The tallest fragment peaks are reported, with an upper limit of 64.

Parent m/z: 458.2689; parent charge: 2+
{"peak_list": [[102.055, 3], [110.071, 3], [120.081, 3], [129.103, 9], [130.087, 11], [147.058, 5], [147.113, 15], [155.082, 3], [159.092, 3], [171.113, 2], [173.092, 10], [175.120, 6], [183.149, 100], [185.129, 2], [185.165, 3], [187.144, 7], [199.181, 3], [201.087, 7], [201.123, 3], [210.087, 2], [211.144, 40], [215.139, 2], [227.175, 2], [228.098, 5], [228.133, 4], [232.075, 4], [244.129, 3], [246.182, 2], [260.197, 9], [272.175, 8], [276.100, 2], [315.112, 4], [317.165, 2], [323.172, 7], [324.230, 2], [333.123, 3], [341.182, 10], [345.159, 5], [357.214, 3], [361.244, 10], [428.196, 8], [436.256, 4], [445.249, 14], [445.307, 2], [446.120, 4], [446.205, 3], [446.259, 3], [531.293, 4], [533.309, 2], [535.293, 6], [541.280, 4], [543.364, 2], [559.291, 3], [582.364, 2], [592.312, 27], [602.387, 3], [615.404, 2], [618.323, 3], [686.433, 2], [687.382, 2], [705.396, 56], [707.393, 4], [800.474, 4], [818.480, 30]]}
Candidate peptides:
* PLLGM(ox)QLK | 99%
Share of listed intensity explained: 61%
Bond coverage: 6 of 7
Observed mass: 914.523 Da
Interpreted peaks: 129.10 -> y1-H2O | 130.09 -> y1-NH3 | 147.11 -> y1 | 171.11 -> int LG | 183.15 -> a2 | 199.18 -> int LL-CO | 211.14 -> b2 | 227.18 -> int LL | 260.20 -> y2 | 276.10 -> int M(ox)Q | 324.23 -> b3 | 333.12 -> int GM(ox)Q | 446.21 -> int LGM(ox)Q | 535.29 -> y4 | 592.31 -> y5 | 705.40 -> y6 | 818.48 -> y7

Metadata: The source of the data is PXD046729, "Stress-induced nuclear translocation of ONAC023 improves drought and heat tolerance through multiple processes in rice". organism=Oryza sativa. Sample conditions: strain: Zhonghua 11 (japonica); material: seedlings; extract: anti-FLAG immunoprecipitation, in-gel trypsin digest. Instrument used: LTQ Orbitrap Velos.